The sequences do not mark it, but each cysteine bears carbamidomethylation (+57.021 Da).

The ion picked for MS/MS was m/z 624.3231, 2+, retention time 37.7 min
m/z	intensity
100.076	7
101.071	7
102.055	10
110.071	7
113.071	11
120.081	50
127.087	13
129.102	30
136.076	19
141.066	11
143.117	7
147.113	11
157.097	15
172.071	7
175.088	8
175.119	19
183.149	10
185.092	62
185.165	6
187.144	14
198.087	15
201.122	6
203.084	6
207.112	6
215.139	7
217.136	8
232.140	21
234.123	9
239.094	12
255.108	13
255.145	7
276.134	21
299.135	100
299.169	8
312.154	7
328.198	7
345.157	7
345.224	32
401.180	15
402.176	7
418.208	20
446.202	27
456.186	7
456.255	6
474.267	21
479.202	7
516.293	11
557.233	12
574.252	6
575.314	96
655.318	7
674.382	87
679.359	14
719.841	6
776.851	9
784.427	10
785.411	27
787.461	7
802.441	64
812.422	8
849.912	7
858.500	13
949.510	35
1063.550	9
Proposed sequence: (+26)-TGNFQVTELGR
Probability correct: 85%
PTMs: an acetaldehyde adduct on the N-terminus | Mass error: +0.8 ppm | Source protein: U5 small nuclear ribonucleoprotein 200 kDa helicase (SNRNP200, O75643) | Species: Homo sapiens | Neutral mass: 1246.632 Da | Order not shown by the fragments: T1-G2
Peak assignments: 175.119 is y1, 232.140 is y2, 345.224 is y3, 474.267 is y4, 575.314 is y5, 674.382 is y6, 802.441 is y7, 949.510 is y8, 1063.550 is y9, 185.092 is b2, 299.135 is b3, 446.202 is b4, 328.198 is y3-NH3, 456.255 is y4-H2O, 784.427 is y7-H2O, 785.411 is y7-NH3, 557.233 is b5-NH3, 655.318 is b6-H2O, 100.076 is a1, 157.097 is a2, 418.208 is a4, 172.071 is GN internal, 201.122 is VT internal, 276.134 is FQ internal, 101.071 is immonium Q, 102.055 is immonium E, 120.081 is immonium F

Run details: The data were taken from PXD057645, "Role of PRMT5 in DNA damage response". The specimen is from Homo sapiens. The study examines PRMT5, a symmetric arginine dimethyltransferase, and its interacting nuclear and mitochondrial proteins in human cells, and evaluates arginine methylation of these partners. Digestion of the proteins employed trypsin. The spectra come from Orbitrap Exploris 240, and fragmentation was by HCD.